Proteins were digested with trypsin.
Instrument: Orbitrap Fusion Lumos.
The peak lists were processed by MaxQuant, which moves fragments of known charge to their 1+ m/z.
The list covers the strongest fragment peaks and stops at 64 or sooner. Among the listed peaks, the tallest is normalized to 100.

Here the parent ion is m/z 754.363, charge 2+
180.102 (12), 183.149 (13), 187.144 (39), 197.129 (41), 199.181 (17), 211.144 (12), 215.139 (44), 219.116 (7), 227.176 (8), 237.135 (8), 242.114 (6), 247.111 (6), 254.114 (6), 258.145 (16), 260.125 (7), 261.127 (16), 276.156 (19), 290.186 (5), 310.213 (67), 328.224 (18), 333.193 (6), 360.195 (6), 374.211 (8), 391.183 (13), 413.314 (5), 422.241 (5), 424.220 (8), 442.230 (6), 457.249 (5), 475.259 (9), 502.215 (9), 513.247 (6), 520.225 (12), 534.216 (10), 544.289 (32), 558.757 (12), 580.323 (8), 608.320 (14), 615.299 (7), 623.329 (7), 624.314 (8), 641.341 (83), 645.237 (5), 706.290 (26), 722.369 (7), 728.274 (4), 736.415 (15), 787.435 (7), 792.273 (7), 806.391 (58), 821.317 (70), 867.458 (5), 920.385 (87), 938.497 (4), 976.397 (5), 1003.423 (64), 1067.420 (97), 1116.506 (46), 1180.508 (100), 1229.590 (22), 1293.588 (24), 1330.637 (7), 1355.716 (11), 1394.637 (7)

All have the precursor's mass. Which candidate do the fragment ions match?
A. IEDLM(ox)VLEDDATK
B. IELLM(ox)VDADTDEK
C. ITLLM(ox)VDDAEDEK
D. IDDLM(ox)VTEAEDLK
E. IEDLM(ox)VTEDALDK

(C)
Matched b and y ions stand at 1 for A, 4 for B, 13 for C, 1 for D and 1 for E.

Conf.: 0.99
Annotated peaks:
- 276.156: y2+
- 391.183: y3+
- 520.225: y4+
- 706.290: y6+
- 821.317: y7+
- 920.385: y8+
- 1067.420: y9+
- 534.216: y9++
- 1180.508: y10+
- 1293.588: y11+
- 1394.637: y12+
- 215.139: b2+
- 328.224: b3+
- 258.145: y2-H2O+
- 502.215: y4-H2O+
- 1003.423: y9-CH4SO+
- 1116.506: y10-CH4SO+
- 1229.590: y11-CH4SO+
- 1330.637: y12-CH4SO+
- 197.129: b2-H2O+
- 310.213: b3-H2O+
- 187.144: a2+
- 722.369: precursor-CH4SO++
- 199.181: internal LL-CO
- 219.116: internal M(ox)V-CO
- 227.176: internal LL
- 247.111: internal M(ox)V
- 261.127: internal LM(ox)
- 360.195: internal LM(ox)V
- 374.211: internal LLM(ox)
- 475.259: internal TLLM(ox)